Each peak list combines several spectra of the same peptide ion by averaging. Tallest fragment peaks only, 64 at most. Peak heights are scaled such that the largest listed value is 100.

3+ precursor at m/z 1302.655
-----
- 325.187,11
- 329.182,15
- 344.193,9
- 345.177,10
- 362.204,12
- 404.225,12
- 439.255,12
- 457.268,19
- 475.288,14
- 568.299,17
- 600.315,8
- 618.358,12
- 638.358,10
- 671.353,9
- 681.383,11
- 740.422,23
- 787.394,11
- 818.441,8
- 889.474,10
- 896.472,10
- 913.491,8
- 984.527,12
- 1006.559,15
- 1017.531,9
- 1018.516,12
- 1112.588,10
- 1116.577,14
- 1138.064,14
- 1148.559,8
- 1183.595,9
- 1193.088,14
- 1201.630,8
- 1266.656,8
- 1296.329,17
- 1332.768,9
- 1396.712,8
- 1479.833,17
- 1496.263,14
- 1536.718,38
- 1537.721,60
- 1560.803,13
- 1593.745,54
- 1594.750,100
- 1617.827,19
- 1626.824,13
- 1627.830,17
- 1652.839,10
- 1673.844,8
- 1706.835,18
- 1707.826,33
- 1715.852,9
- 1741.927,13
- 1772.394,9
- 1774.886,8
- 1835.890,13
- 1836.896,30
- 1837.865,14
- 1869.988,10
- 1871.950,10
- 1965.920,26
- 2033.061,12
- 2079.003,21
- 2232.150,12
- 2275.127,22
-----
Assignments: internal-LQS = 329.182; y3-H2O = 344.193; y3-NH3 = 345.177; y3 = 362.204; y4 = 475.288; b6 = 600.315; y5 = 638.358; b7 = 671.353; y13++ = 740.422; b9-H2O = 896.472; y9 = 1006.559; y19++ = 1116.577; y21++ = 1201.630; y12 = 1332.768; y13 = 1479.833; y27++ = 1560.803; b31-NH3++ = 1707.826; y15 = 1741.927; y16 = 1869.988; y17 = 2033.061; y19 = 2232.150
What it could be: {"VGSLGWAN[+0.9840]KAQN[+0.9840]FEAVAQYQFDFGLRPSLAYLQSK": "likely, 80%", "something else": "unlikely, 20%"}

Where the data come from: The biological source of the sample is Escherichia coli. Peptide fragmentation: HCD.